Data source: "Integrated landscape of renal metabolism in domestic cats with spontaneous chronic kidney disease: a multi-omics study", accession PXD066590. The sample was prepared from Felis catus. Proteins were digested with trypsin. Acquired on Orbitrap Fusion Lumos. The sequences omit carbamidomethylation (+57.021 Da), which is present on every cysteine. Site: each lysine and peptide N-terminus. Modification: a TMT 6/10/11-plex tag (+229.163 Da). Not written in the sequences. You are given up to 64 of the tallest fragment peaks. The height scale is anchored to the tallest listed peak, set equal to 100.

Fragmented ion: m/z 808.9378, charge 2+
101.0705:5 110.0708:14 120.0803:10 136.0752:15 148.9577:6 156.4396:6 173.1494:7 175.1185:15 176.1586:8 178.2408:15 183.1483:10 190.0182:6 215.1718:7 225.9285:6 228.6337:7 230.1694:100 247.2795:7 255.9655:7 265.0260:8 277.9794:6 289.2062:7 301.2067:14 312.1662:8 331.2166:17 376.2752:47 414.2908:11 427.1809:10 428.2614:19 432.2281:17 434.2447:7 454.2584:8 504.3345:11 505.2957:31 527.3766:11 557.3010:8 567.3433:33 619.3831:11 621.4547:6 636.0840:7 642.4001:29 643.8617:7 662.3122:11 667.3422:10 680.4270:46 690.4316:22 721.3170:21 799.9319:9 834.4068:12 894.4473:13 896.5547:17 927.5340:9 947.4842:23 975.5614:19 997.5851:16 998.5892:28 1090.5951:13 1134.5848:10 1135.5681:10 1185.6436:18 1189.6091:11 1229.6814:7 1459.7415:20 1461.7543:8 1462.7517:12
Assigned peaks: y1 (175.1185), tag ion (230.1694), a1 (289.2062), y3-NH3 (312.1662), y4 (428.2614), b2 (432.2281), y5 (557.3010), b5 (721.3170), precursor-H2O++ (799.9319), b6 (834.4068), y8 (896.5547), b7 (947.4842), y11 (1185.6436), b9 (1189.6091)
Top hit: SDSSDLLLEVGPR - almost certain, 99%
Mods: only the fixed ones
Formula: C66[13C]4H118N17[15N]O25
Share of listed intensity explained: 30%
Backbone bonds with an ion: 7 of 12
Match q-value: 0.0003
Measured neutral mass: 1615.861 Da
Residues whose order the peaks leave open: S1-D2, S3-D5, V10-P12